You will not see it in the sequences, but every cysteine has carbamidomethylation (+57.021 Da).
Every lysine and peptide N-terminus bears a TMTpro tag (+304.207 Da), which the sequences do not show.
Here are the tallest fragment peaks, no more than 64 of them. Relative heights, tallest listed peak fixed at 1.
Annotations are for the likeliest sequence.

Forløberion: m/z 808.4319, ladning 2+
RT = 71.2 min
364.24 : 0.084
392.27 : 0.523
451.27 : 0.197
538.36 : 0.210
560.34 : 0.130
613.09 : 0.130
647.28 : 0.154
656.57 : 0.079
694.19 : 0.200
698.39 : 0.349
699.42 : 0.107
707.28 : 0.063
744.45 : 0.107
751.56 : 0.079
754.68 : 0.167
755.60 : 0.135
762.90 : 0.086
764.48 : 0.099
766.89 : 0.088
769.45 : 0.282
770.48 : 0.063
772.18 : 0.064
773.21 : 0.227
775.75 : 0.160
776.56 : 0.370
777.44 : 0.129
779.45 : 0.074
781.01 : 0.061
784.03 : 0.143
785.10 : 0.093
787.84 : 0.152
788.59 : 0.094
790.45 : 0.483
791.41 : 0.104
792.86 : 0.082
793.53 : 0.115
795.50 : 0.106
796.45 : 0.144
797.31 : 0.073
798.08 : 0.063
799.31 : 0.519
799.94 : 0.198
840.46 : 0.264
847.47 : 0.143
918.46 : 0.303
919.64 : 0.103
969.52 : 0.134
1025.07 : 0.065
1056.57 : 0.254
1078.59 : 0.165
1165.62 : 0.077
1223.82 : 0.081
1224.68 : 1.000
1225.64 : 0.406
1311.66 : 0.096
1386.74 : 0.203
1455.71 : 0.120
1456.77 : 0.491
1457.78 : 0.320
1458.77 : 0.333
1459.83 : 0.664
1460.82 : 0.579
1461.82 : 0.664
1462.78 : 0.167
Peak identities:
y1 +K: 451.27
y2 +S: 538.36
y3 +C: 698.39
y4 +A: 769.45
y5 +A: 840.46
y6 +E: 969.52
y7 +S: 1056.57
y9 +PA: 1224.68
y9²⁺: 613.09
b1 +S: 392.27
b3 +PA: 560.34
b4 +S: 647.28
b5 +E: 776.56
b6 +A: 847.47
b7 +A: 918.46
b8 +C: 1078.59
b9 +S: 1165.62
y4-H2O: 751.56
a1: 364.24
precursor-H2O²⁺: 799.31
y3 iso1: 699.42
y4 iso1: 770.48
b5 iso1: 777.44
b7 iso1: 919.64
y9 iso1: 1225.64
Likeliest peptide: SPASEAACSK
Assignment confidence: almost certain, 99%
Lower-ranked matches: none
Formula: C55[13C]14H116N14[15N]4O23S
Explained intensity: 46%
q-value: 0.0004
From protein: Reticulon-3 (RTN3, O95197)
Location: 575-584
Measured neutral mass: 1614.849 Da
Residues the ladder does not order: P2-A3

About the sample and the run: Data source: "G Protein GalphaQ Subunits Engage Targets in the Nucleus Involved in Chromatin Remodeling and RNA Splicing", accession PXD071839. The sample material stems from Homo sapiens. Sample details: strain: HEK293A; material: cells; extract: streptavidin pulldown of biotinylated proteins; multiplexed conditions: Galphaq(Q209L)-TurboID, Galphaq(wild type)-TurboID, TurboID-CaaX control. Digest: trypsin. Spectra were acquired by CID fragmentation; the instrument was Orbitrap Fusion. Fragment tolerance: 0.5 m/z.